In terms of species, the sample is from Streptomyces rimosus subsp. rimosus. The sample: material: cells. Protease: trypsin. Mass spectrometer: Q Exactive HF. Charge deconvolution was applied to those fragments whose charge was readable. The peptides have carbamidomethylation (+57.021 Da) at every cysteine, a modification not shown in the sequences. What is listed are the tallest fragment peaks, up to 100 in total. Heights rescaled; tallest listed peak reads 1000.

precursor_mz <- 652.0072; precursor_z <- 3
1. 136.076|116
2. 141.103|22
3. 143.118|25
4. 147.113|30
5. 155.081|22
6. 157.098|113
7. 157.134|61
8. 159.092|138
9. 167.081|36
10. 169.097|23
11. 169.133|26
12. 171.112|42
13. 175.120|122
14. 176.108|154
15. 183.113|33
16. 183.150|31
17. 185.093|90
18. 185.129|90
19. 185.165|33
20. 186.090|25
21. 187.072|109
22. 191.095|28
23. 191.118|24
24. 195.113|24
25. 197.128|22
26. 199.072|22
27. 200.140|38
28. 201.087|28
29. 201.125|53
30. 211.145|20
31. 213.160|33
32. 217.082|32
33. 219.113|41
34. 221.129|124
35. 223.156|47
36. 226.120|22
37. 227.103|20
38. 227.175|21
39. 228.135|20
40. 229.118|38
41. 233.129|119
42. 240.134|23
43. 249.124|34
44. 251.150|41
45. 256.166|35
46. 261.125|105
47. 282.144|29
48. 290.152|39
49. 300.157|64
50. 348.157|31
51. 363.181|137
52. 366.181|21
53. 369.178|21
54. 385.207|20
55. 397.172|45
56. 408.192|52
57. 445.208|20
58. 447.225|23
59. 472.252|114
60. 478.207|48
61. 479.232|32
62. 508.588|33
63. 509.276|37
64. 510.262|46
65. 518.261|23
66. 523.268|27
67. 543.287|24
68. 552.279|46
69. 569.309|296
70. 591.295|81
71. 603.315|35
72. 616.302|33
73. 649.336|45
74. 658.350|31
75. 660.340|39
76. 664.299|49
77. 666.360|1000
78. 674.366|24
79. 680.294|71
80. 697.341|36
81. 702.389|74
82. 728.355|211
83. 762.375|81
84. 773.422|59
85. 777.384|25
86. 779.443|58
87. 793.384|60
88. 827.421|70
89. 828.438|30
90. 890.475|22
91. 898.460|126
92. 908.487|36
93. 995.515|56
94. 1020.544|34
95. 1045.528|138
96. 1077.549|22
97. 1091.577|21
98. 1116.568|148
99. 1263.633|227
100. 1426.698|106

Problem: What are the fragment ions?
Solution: [(175.120, "y1 +R"), (472.252, "y4 +PAE"), (569.309, "y5 +P"), (666.360, "y6 +P"), (779.443, "y7 +L"), (908.487, "y8 +E"), (995.515, "y9 +S"), (185.129, "b2 +LA"), (256.166, "b3 +A"), (603.315, "b6 +FAE"), (702.389, "b7 +V"), (773.422, "b8 +A"), (552.279, "y5-17"), (649.336, "y6-17"), (890.475, "y8-18"), (157.134, "a2"), (282.144, "int AEV-18"), (290.152, "int AAF"), (300.157, "int AEV"), (348.157, "int FAE"), (447.225, "int FAEV"), (159.092, "imm. W")]

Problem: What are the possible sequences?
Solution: LAAFAEVAWSELPPPAER - secure, 99%

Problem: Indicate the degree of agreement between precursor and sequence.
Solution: +0.1 ppm, based on a calculated m/z of 652.0071.

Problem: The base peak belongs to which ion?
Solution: Ion: y6. m/z: 666.360. Corresponds to the last 6 residues (PPPAER), charge 1+.

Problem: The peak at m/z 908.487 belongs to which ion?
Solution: The peak at m/z 908.487 comes from y8, that is, the last 8 residues (ELPPPAER), charge 1+.

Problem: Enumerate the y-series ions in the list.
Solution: y1, y4, y5, y6, y7, y8 and y9.